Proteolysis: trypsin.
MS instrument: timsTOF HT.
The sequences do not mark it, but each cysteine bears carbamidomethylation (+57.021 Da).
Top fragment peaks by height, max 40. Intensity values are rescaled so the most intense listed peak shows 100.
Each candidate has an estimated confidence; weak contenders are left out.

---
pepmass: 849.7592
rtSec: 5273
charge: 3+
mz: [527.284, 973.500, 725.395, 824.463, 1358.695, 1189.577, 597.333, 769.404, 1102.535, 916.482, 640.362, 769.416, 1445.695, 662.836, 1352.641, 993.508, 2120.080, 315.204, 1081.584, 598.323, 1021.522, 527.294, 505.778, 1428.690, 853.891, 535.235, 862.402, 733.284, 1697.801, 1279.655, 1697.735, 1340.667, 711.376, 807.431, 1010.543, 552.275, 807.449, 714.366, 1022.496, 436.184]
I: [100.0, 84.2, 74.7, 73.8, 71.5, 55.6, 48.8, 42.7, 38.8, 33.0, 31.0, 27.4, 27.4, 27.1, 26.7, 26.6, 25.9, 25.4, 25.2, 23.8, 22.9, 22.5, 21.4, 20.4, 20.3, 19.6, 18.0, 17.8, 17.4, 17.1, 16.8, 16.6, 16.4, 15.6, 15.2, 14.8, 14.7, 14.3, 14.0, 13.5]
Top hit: LNLQQQVWANYSEGFELPDPAK
Match confidence: 0.99
Alternatives: -
Theoretical neutral mass: 2546.2442 Da
Share of listed intensity explained: 71%
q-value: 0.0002
Observed mass: 2546.256 Da
Identified fragments:
  315.204 y3
  436.184 int. ANYS
  527.284 y5
  597.333 b5
  640.362 y6
  725.395 b6
  769.404 y7
  807.431 b7-NH3
  824.463 b7
  853.891 y15-NH3 2+
  862.402 y15 2+
  916.482 y8
  973.500 y9
  993.508 b8-NH3
  1010.543 b8
  1081.584 b9
  1102.535 y10
  1189.577 y11
  1340.667 b11-H2O
  1352.641 y12
  1358.695 b11
  1428.690 b12-NH3